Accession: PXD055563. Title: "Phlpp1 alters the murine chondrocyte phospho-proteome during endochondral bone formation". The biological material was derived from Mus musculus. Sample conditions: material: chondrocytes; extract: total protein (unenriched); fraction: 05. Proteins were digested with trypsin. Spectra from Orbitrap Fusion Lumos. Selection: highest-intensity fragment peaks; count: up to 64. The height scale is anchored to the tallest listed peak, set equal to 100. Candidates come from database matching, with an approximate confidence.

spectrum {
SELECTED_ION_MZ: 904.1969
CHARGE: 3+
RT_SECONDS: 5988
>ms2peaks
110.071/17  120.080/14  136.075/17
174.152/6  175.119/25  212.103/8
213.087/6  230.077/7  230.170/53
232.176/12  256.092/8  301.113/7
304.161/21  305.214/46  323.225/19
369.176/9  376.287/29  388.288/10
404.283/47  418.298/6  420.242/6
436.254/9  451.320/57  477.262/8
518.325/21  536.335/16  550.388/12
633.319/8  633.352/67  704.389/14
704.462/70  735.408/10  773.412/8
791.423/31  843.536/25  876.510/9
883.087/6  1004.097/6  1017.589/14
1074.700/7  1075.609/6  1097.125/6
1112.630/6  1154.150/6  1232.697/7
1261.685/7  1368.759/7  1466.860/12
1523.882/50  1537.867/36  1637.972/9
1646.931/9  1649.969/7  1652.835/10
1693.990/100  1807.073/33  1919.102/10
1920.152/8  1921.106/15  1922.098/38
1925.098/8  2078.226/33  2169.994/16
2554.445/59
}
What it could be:
- (tmtpro)-VNN(deam)ASLIGLGYTQTLRPGVK(tmtpro) (confidence 0.99)
Elemental formula: C109[13C]14H206N28[15N]4O35
Monoisotopic mass: 2709.5674 Da
Intensity explained: 58%
Bonds covered: 13 of 19
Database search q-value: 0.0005
Protein: Non-selective voltage-gated ion channel VDAC3 (Vdac3, Q60931)
Location: 237-256
Observed mass: 2709.569 Da
What each peak is:
y13+	1693.99
y4+	704.46
b3+	633.35
y1+	451.32
y11+	1523.88
b1+	404.28
tag ion	305.21
y14+	1807.07
y17+	2078.23
b5+	791.42
a1+	376.29
y5-NH3+	843.54
b2+	518.33
imm. Y	136.08
b4+	704.39
b7+	1017.59
y2+	550.39
y10+	1466.86
b5-H2O+	773.41
y15+	1920.15
int. NN(deam)A	301.11
y7+	1074.70
int. NN(deam)	230.08
y18++	1097.13
y19++	1154.15
y16++	1004.10